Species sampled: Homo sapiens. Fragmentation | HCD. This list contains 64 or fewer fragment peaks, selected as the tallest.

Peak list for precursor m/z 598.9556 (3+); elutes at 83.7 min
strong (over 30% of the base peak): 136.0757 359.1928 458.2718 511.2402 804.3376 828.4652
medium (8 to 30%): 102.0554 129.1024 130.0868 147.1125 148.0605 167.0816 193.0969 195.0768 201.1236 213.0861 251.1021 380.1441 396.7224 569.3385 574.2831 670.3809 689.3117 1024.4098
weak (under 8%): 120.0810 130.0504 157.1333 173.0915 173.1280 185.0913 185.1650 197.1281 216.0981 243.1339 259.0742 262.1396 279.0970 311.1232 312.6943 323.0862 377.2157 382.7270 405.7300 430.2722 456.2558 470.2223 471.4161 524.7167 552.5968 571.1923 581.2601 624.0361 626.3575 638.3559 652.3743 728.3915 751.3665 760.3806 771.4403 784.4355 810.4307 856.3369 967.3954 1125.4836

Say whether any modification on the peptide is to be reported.
No modifications to list.

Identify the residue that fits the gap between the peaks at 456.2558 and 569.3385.
Measured gap 113.0827 versus residue mass 113.0841: a match to leucine or isoleucine (L/I).

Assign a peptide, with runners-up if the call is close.
AIRDLTTGYDDSQPDK (0.99)

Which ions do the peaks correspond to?
ion	m/z
y_1	147.1125
y_2	262.1396
y_3	359.1928
y_5	574.2831
y_6	689.3117
y_7	804.3376
y_8	967.3954
y_9	1024.4098
y_10	1125.4836
b_4	456.2558
b_5	569.3385
b_6	670.3809
b_7	771.4403
b_8	828.4652
y_1-H2O	129.1024
y_1-NH3	130.0868
y_4-NH3	470.2223
b_6-H2O	652.3743
b_7-H2O^2	377.2157
b_8-H2O	810.4307
b_8-H2O^2	405.7300
a_2	157.1333
internal PD-CO	185.0913
internal PD	213.0861
internal SQ	216.0981
internal YD-CO	251.1021
internal YD	279.0970
immonium Y	136.0757

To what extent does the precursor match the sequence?
Error +1.0 ppm vs. calculated m/z 598.9550.